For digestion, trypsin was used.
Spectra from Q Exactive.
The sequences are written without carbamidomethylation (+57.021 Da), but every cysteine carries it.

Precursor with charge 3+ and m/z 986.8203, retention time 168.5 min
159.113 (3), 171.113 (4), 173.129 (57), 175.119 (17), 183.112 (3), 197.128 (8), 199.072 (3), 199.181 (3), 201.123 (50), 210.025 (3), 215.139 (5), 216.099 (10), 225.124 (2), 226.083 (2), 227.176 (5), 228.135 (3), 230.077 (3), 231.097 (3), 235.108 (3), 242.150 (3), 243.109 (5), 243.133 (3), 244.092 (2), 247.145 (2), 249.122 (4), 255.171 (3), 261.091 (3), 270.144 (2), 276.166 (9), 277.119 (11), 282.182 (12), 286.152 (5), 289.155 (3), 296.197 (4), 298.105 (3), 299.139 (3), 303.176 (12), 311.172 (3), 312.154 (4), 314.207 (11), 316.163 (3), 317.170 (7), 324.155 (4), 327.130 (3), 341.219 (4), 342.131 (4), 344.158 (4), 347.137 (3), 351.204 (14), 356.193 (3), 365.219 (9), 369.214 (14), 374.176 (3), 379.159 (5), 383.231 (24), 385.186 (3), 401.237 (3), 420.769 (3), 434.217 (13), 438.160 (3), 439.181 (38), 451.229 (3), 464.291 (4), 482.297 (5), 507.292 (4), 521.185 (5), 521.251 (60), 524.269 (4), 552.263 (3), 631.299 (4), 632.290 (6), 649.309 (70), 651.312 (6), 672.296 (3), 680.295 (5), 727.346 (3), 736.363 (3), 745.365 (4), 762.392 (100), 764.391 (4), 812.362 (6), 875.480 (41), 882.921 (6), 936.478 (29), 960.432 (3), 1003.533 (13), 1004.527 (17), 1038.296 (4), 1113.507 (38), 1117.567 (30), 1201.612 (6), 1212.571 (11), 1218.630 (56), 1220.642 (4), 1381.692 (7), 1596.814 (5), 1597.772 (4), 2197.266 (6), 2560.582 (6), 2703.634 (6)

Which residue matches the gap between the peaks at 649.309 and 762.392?
The residue matching the gap of 113.083 is leucine or isoleucine (L/I), residue mass 113.084.

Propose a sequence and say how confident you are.
SLLSVFEEDAGTLTNYTNQLLQSMQR
Match probability: 99%

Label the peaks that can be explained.
173.129 (a2), 175.119 (y1), 183.112 (b2-H2O), 197.128 (TL-H2O internal), 199.181 (LL-CO internal), 201.123 (b2), 215.139 (TL internal), 216.099 (TN internal), 227.176 (LL internal), 242.150 (QL internal), 243.109 (NQ internal), 244.092 (DAG internal), 247.145 (VF internal), 249.122 (FE-CO internal), 277.119 (FE internal), 286.152 (y2-NH3), 296.197 (b3-H2O), 303.176 (y2), 314.207 (b3), 344.158 (TNQ internal), 347.137 (QSM internal), 356.193 (NQL internal), 379.159 (TNY internal), 383.231 (b4-H2O), 401.237 (b4), 434.217 (y3), 482.297 (b5-H2O), 521.185 (FEED internal), 521.251 (y4), 631.299 (y5-H2O), 632.290 (y5-NH3), 649.309 (y5), 745.365 (y6-NH3), 762.392 (y6), 875.480 (y7), 1003.533 (y8), 1117.567 (y9), 1201.612 (y10-NH3), 1218.630 (y10), 1381.692 (y11)

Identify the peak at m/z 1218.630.
m/z 1218.630 is due to y10, that is, the last 10 residues (TNQLLQSMQR), charge 1+.

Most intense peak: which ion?
For m/z 762.392, the assignment is y6: the last 6 residues (LQSMQR), charge 1+.

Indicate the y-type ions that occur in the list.
y1, y2, y3, y4, y5, y6, y7, y8, y9, y10 and y11.

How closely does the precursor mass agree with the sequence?
A theoretical m/z of 986.8220 puts the error at -1.7 ppm.